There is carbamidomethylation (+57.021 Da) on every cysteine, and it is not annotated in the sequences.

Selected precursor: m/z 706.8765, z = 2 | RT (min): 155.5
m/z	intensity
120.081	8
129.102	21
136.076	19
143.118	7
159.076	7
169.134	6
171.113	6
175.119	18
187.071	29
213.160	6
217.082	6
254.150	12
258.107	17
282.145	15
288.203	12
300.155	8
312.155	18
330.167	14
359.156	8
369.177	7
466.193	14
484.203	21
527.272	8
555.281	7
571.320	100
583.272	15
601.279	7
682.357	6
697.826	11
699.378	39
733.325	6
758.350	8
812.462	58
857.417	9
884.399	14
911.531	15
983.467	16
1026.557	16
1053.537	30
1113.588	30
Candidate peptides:
* EGLSDVLQPGEIR [0.99]
Modified residues: none | Mass error: +5.5 ppm | Matched intensity: 63% | Backbone bonds with an ion: 9 of 12 | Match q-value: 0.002
Matched peaks: GL-CO internal 143.118, a2+ 159.076, GL internal 171.113, y1+ 175.119, b2+ 187.071, VL internal 213.160, b3-H2O+ 282.145, y2+ 288.203, b3+ 300.155, b4-H2O+ 369.177, b5-H2O+ 484.203, y5+ 571.320, b6-H2O+ 583.272, b6+ 601.279, y6-NH3+ 682.357, y6+ 699.378, y7+ 812.462, y8+ 911.531, y9+ 1026.557, y10+ 1113.588

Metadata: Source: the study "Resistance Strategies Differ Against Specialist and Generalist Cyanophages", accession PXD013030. Experimental condition: organism: Synechococcus; treatment: cyanophage infection. The sample was digested using trypsin. The fragmentation method was HCD, and the measurements were made on Q Exactive.